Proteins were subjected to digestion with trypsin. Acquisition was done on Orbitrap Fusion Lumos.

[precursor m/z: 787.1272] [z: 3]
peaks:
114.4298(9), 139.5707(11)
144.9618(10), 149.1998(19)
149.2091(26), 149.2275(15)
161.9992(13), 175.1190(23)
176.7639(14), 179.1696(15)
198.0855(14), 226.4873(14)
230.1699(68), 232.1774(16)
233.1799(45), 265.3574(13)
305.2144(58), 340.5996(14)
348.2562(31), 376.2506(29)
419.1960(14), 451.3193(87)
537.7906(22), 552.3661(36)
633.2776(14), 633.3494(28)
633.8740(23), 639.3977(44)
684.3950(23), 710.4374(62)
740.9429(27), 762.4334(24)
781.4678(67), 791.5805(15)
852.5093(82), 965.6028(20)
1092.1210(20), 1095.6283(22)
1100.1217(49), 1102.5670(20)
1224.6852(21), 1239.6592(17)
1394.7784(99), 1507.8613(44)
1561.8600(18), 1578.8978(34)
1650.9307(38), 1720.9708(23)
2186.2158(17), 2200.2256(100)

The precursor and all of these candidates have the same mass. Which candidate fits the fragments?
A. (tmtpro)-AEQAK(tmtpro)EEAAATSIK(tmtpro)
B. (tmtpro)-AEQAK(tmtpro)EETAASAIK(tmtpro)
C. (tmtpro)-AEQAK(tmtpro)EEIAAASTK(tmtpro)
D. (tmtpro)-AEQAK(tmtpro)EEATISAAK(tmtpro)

Which one? C, (tmtpro)-AEQAK(tmtpro)EEIAAASTK(tmtpro). How many b and y ions does each candidate match? 5 for A, 5 for B, 13 for C and 5 for D.

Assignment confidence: 99%
What each peak is: b7 at 1394.78, y1 at 451.32, y6 at 852.51, y5 at 781.47, y4 at 710.44, whole tag at 305.21, y3 at 639.40, b8 at 1507.86, y2 at 552.37, b9 at 1578.90, a1 at 348.26, b1 at 376.25, b3 at 633.35, int(AK(tmtpro)EE) at 762.43, b11 at 1720.97, y7 at 965.60, b9-NH3 at 1561.86